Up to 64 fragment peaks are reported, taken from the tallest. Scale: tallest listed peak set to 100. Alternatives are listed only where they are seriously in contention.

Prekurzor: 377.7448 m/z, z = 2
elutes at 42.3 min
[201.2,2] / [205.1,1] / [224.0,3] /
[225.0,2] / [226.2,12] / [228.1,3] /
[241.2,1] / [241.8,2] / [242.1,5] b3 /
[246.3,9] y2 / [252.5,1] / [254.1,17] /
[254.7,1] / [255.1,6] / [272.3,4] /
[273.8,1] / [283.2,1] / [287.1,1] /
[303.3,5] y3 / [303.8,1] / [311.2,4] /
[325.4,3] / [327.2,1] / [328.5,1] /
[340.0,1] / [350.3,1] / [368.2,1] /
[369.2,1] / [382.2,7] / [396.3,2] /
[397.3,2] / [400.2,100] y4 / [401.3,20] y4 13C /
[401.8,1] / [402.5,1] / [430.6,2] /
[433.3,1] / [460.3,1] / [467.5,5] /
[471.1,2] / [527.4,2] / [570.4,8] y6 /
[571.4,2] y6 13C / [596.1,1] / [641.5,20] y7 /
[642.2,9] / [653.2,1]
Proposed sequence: LAGIPGVK
Certainty: very high
Matched intensity: 60%; Residues the ladder does not order: V7-K8

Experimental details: The sample was sourced from Arabidopsis thaliana. The sample: genotype: DCS6 overexpression (YFP tag); treatment: immunoprecipitation bait DCS6 (YFP tag). The digest was prepared with trypsin. Note that the data were acquired on Orbitrap Fusion with HCD fragmentation. Fragment masses are of low resolution, good to about 0.5 m/z.